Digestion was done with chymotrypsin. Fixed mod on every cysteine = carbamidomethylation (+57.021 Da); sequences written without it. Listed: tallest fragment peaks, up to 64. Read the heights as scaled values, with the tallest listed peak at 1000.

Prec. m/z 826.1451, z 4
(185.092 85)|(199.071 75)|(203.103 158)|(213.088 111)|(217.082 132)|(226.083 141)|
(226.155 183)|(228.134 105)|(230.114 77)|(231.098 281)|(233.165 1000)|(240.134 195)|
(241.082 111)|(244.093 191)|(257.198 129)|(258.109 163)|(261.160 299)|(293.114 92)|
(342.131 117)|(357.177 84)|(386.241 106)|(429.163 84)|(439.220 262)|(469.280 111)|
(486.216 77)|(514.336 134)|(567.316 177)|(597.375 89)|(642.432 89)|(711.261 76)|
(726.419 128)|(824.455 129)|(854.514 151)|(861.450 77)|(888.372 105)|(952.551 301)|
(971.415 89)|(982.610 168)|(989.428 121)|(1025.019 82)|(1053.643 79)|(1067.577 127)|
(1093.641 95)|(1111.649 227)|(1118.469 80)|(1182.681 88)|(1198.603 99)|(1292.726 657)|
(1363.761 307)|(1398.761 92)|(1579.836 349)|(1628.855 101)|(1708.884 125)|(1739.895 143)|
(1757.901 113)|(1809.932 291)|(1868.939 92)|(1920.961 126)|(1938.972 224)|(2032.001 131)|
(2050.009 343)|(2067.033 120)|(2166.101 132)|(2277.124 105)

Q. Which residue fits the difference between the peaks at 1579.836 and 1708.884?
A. Gap of 129.048 observed, consistent with residue mass 129.043 for glutamate (E).

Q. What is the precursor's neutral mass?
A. The m/z less the proton mass (1.00728), all multiplied by 4, is 3300.551 Da.

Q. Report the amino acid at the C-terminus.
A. Tyrosine, written Y.

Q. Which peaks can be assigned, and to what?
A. 439.220 y3+ +KEY, 567.316 y4+ +K, 824.455 y6+ +KE, 952.551 y7+ +K, 1067.577 y8+ +D, 1292.726 y10+ +PK, 1363.761 y11+ +A, 1579.836 y13+ +SE, 1708.884 y14+ +E, 1809.932 y15+ +T, 1938.972 y16+ +E, 2067.033 y17+ +Q, 2166.101 y18+ +V, 1198.603 y20++ +TE, 261.160 b2+ +FI, 293.114 y2-H2O+, 1920.961 y16-H2O+, 2050.009 y17-NH3+, 1025.019 y17-H2O++, 2277.124 y19-H2O+, 888.372 b8-H2O+, 989.428 b9-H2O+, 1118.469 b10-H2O+, 233.165 a2+, 185.092 internal TT-H2O, 199.071 internal ES-H2O, 203.103 internal TT, 213.088 internal TE-H2O, 217.082 internal ES, 226.083 internal EN-H2O, 226.155 internal PK, 228.134 internal VQ, 230.114 internal QE-CO, 231.098 internal TE, 244.093 internal EN, 257.198 internal KK, 258.109 internal QE, 357.177 internal IEN, 386.241 internal KKE, 469.280 internal PKDK, 514.336 internal KKEK, 597.375 internal PKDKK, 726.419 internal PKDKKE

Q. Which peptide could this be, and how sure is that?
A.
- FIENEDGTTEVQETESEAPKDKKEKKEY | high, 99%

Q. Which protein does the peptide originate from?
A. Uncharacterized protein F10E9.4 (F10E9.4, P34398), residues 6 to 33.

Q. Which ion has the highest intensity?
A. The ion a2+ gives the peak at m/z 233.165; it corresponds to the first 2 residues (FI), charge 1+, minus CO.